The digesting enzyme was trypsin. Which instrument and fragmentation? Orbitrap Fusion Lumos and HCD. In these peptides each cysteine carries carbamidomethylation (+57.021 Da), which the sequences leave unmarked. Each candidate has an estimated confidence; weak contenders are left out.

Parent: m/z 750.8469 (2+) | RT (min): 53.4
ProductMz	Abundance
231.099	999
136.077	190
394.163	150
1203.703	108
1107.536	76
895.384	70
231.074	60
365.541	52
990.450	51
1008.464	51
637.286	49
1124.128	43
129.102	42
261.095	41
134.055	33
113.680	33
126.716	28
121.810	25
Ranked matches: {"YDEKTEELVYPD": "90%"}
Chemical formula: C67H97N13O26 | Error: +8.3 ppm | Precursor neutral mass: 1499.679 Da | Specificity: one end was not made by the enzyme | Order not shown by the fragments: Y1-T5, P11-D12
Annotated peaks: 136.08 is Y immonium, 231.10 is y2, 261.10 is b2-H2O, 394.16 is y3, 637.29 is b5, 895.38 is b7, 990.45 is b8-H2O, 1008.46 is b8, 1107.54 is b9